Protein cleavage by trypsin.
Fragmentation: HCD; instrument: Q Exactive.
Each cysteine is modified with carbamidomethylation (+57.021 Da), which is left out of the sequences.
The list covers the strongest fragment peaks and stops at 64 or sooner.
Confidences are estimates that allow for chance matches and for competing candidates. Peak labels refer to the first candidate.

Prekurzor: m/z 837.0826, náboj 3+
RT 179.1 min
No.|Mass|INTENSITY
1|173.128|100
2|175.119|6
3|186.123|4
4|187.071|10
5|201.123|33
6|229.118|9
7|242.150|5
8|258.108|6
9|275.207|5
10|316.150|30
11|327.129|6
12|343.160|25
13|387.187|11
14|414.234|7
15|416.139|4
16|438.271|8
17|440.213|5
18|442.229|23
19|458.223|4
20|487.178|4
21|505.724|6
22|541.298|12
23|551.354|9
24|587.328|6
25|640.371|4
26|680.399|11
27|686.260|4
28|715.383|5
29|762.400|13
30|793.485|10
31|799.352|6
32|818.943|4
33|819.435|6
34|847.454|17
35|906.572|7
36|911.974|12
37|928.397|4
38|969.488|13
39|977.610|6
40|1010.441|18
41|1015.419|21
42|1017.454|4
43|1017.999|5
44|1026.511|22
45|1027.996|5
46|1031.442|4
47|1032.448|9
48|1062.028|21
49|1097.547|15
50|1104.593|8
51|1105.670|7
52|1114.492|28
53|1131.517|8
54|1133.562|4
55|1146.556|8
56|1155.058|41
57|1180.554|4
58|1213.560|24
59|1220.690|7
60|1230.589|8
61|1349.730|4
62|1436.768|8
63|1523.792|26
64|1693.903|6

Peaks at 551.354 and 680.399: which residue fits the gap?
Spacing 129.045 -> glutamate (E), residue mass 129.043.

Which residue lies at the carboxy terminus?
Lysine, K.

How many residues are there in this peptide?
Peptide length = 23 residues.

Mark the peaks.
ion	m/z
a2	173.128
int(DA)	187.071
b2	201.123
int(ID)	229.118
int(DAA)	258.108
y2	275.207
b3	316.150
b4	387.187
int(NDEG)	416.139
y3	438.271
b5-H2O	440.213
b5	458.223
y4	551.354
y5	680.399
y13 2+	762.400
y6	793.485
y14 2+	818.943
y15 2+	847.454
y7	906.572
y16 2+	911.974
y17 2+	969.488
y8	977.610
y18-NH3 2+	1017.999
y18 2+	1026.511
y19 2+	1062.028
y20 2+	1097.547
y9	1105.670
y21-NH3 2+	1146.556
y21 2+	1155.058
y10	1220.690
y11	1349.730
y12	1436.768
y13	1523.792
y15	1693.903

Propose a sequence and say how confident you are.
SIDAANDEGISSEDQALLELYKK
How sure: secure, 99%

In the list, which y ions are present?
y2, y3, y4, y5, y6, y7, y8, y9, y10, y11, y12, y13, y14, y15, y16, y17, y18, y19, y20 and y21.